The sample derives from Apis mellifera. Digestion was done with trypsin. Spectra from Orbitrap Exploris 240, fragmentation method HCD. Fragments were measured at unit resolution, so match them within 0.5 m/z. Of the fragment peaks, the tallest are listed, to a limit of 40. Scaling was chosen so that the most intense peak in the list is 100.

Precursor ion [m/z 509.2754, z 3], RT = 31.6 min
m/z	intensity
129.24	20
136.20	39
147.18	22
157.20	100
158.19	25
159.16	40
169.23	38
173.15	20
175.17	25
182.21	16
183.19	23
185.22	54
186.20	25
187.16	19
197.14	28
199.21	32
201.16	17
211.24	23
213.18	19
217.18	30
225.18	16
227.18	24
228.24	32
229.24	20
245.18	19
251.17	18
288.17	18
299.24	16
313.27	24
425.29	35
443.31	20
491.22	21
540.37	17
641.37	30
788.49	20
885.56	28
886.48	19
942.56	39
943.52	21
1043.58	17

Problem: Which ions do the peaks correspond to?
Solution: 175.17 (y1) | 288.17 (y2) | 425.29 (y3) | 213.18 (y3^2+) | 540.37 (y4) | 641.37 (y5) | 788.49 (y6) | 942.56 (y8) | 1043.58 (y9) | 185.22 (b2) | 157.20 (a2 or y1-H2O) | 443.31 (y7^2+ or b9^2+) | 885.56 (y7 or b9) | 943.52 (y8 M+1)

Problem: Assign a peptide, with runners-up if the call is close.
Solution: AIINATGPFTDHIR [0.99]